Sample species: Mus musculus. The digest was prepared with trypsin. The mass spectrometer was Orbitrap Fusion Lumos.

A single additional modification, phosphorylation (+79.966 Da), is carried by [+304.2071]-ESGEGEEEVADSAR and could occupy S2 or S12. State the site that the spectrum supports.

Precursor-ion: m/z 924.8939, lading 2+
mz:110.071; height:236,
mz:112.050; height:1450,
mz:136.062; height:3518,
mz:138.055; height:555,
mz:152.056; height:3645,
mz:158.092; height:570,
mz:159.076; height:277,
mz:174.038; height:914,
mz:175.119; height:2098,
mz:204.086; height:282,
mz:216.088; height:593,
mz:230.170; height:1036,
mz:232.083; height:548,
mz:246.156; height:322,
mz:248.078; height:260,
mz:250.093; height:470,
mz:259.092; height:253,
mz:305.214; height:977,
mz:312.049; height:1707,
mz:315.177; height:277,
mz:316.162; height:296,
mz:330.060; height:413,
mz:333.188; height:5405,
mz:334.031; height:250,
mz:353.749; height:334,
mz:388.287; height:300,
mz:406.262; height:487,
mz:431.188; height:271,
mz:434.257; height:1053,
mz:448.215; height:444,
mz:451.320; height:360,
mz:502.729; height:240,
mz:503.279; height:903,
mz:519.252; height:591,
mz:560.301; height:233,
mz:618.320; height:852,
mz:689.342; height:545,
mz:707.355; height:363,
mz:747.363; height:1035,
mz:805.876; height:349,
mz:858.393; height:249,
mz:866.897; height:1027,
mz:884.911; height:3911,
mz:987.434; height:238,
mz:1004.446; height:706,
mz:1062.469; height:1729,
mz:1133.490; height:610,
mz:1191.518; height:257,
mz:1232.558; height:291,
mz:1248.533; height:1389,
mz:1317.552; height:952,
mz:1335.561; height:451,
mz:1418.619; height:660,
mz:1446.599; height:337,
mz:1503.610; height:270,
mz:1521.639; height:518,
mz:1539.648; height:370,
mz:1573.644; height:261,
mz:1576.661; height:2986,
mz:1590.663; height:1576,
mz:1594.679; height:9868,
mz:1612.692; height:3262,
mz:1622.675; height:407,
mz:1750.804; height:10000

S2 fits y3 at 333.188, y10 at 1062.469 and y12 at 1248.533; the alternative, S12, fails to. Answer: S2 ([+304.2071]-ES[+79.9663]GEGEEEVADSAR).

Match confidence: secure, 99%
What each peak is: y1-NH3 158.092, y1 175.119, y2 246.156, whole tag 305.214, y3-H2O 315.177, y3-NH3 316.162, y3 333.188, a1 406.262, y4-NH3 431.188, b1 434.257, y4 448.215, b2-H3PO4 503.279, y5 519.252, b3-H3PO4 560.301, y6 618.320, b4-H3PO4 689.342, y7 747.363, y8-H2O 858.393, y9-H2O 987.434, b7-H3PO4 1004.446, y10 1062.469, b8-H3PO4 1133.490, y11 1191.518, b9-H3PO4 1232.558, y12 1248.533, y13-H3PO4 1317.552, b11-H3PO4 1418.619